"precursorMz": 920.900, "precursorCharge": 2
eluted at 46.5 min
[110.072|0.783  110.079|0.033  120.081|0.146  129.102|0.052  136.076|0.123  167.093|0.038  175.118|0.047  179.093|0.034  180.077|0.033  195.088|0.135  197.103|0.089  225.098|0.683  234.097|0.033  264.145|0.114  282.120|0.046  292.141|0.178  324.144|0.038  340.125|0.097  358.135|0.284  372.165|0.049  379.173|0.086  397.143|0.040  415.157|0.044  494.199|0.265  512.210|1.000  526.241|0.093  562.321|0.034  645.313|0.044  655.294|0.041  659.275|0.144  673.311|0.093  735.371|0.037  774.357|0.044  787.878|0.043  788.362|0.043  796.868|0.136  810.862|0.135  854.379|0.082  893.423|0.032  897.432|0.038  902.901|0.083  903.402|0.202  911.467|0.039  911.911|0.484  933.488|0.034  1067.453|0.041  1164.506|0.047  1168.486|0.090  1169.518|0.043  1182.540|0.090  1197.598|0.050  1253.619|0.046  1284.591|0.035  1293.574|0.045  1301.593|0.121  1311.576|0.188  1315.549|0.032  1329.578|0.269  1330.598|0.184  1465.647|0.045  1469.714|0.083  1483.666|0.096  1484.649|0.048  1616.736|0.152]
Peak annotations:
m/z 110.072: immonium H
m/z 120.081: immonium F
m/z 167.093: GH-CO internal
m/z 195.088: GH internal
m/z 197.103: a2
m/z 225.098: b2
m/z 282.120: b3
m/z 292.141: PGH internal
m/z 340.125: y3-H2O
m/z 358.135: y3
m/z 379.173: b4
m/z 397.143: y4-H2O
m/z 415.157: y4
m/z 494.199: y5-H2O
m/z 512.210: y5
m/z 526.241: b5
m/z 645.313: a6
m/z 655.294: b6-H2O
m/z 659.275: y6
m/z 673.311: b6
m/z 774.357: b7
m/z 810.862: b15++
m/z 854.379: b16++
m/z 903.402: b8-H2O
m/z 1067.453: y10
m/z 1164.506: b11-H2O
m/z 1168.486: y11
m/z 1301.593: a12
m/z 1311.576: b12-H2O
m/z 1315.549: y12
m/z 1329.578: b12
m/z 1465.647: b14-H2O
m/z 1483.666: b14
Top candidate: HSGPFFTFSSSFPGHSD
Probability correct: 99%
Modified residues: none
Calculated monoisotopic mass: 1839.7853 Da
Species: Homo sapiens
Neutral mass: 1839.785 Da
Order not fixed by the main ion series: H1-S2, F8-S11

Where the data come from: Sample species: Homo sapiens. Fragmentation used: HCD.